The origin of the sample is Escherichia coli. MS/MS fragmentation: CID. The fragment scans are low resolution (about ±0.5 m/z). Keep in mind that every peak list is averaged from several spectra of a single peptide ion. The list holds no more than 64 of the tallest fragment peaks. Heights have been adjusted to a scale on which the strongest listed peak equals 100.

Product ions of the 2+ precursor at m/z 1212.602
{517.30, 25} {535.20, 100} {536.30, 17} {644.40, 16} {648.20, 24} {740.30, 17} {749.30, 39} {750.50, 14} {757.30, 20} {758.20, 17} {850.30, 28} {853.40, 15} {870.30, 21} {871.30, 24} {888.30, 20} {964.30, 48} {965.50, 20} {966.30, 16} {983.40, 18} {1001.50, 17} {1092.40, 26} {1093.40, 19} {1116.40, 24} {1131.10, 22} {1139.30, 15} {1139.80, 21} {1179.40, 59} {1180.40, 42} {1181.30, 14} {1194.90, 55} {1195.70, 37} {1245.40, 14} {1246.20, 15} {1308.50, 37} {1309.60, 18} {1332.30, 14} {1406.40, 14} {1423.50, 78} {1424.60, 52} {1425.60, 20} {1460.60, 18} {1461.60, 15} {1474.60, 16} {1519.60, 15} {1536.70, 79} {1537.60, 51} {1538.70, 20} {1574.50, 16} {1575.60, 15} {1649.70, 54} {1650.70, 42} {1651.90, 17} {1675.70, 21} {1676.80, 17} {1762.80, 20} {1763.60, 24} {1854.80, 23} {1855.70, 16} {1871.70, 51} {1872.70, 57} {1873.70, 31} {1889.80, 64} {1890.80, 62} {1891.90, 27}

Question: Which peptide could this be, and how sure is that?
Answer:
1) TLNDAFIILDESQNTTIEQMK: 0.99

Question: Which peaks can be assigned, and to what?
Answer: [(535.20, "y4"), (536.30, "y4 13C"), (648.20, "y5"), (749.30, "y6"), (757.30, "b7-H2O"), (850.30, "y7"), (870.30, "b8-H2O"), (871.30, "b8-NH3"), (888.30, "b8"), (964.30, "y8"), (983.40, "b9-H2O"), (1001.50, "b9"), (1092.40, "y9"), (1093.40, "y9 13C"), (1116.40, "b10"), (1179.40, "y10"), (1180.40, "y10 13C"), (1245.40, "b11"), (1308.50, "y11"), (1309.60, "y11 13C"), (1423.50, "y12"), (1424.60, "y12 13C"), (1460.60, "b13"), (1461.60, "b13 13C"), (1519.60, "y13-NH3"), (1536.70, "y13"), (1537.60, "y13 13C"), (1574.50, "b14"), (1575.60, "b14 13C"), (1649.70, "y14"), (1650.70, "y14 13C"), (1675.70, "b15"), (1676.80, "b15 13C"), (1762.80, "y15"), (1889.80, "b17"), (1890.80, "b17 13C")]

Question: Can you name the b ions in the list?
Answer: b8, b9, b10, b11, b13, b14, b15 and b17.

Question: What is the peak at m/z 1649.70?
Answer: The ion observed at m/z 1649.70 is y14. It represents the last 14 residues (ILDESQNTTIEQMK), charge 1+.

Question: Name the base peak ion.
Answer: The identity of the m/z 535.20 peak is y4: the last 4 residues (EQMK), charge 1+.

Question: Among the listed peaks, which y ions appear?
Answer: y4, y5, y6, y7, y8, y9, y10, y11, y12, y13, y14 and y15.